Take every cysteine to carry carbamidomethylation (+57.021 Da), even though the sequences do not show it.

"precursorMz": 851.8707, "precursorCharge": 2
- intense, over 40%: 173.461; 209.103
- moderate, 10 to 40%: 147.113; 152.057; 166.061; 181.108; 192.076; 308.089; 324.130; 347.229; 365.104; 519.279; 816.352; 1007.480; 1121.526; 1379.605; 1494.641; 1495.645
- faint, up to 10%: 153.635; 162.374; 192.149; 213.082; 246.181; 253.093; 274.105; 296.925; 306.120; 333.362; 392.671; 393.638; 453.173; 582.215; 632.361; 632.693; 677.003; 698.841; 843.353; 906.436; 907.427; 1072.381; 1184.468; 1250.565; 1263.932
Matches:
  AHDENNE[Methyl]CSIGDTVK 85%
Modified residues: methylation on E7
Bonds covered: 9 of 14
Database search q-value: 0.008
Precursor neutral mass: 1701.727 Da
Residues the ladder does not order: N5-S9, G11-D12
Fragment matches: y1 (147.11), a2 (181.11), b2 (209.10), y2 (246.18), internal HD (253.09), internal GDT (274.11), b3-H2O (306.12), b3 (324.13), y3 (347.23), b4 (453.17), y5 (519.28), y6 (632.36), y14++ (816.35), precursor-NH3++ (843.35), b10 (1184.47), y11 (1250.57), y12 (1379.61), y13 (1494.64), y13 isotope (1495.65)

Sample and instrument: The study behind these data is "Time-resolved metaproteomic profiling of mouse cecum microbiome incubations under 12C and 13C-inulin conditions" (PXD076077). Proteolysis: trypsin. Instrument: Orbitrap Fusion (fragmentation by HCD).